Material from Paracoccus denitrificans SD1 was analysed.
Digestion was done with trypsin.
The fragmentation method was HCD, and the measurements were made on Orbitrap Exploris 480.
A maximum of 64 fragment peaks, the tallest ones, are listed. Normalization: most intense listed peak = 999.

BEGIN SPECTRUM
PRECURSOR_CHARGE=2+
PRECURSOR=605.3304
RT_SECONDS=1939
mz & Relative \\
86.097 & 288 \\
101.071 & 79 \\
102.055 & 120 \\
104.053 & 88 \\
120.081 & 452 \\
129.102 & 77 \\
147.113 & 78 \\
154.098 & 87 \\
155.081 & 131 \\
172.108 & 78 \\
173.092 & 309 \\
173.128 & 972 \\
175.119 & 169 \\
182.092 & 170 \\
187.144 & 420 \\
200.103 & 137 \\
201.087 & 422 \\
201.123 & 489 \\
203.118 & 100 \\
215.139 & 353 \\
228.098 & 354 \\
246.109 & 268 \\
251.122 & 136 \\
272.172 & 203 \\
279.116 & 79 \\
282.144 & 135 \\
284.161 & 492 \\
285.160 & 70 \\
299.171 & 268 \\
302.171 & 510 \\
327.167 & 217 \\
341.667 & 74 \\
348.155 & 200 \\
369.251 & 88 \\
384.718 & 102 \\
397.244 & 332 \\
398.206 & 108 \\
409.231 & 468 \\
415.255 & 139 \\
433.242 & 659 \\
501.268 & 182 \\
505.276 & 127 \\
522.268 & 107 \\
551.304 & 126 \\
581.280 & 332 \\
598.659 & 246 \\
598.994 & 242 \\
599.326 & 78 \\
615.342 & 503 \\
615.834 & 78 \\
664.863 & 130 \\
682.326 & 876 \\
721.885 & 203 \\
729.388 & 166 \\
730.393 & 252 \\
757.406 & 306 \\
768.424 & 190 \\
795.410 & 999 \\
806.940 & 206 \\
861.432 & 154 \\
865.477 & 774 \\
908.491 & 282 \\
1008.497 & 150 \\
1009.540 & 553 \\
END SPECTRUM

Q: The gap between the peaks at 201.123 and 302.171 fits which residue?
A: They sit 101.048 apart, and that matches threonine (T) (residue mass 101.048).

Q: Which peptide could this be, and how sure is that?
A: SITIITGDHPR
Match confidence: very strong, 99%

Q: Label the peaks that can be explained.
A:
86.10,Imm-L/I
173.13,a2
175.12,y1
187.14,int(IT-CO)
201.12,b2
215.14,int(IT)
272.17,y2
284.16,b3-H2O
302.17,b3
341.67,y6++
397.24,b4-H2O
398.21,y7++
409.23,y3
415.26,b4
505.28,y9++
581.28,y5
682.33,y6
795.41,y7
908.49,y8
1009.54,y9
Apparently also in the isolation window: SGTVPPGLPAEGK [z=2] - y1 147.11, b3 246.11, y5 501.27, y8 768.42, y9 865.48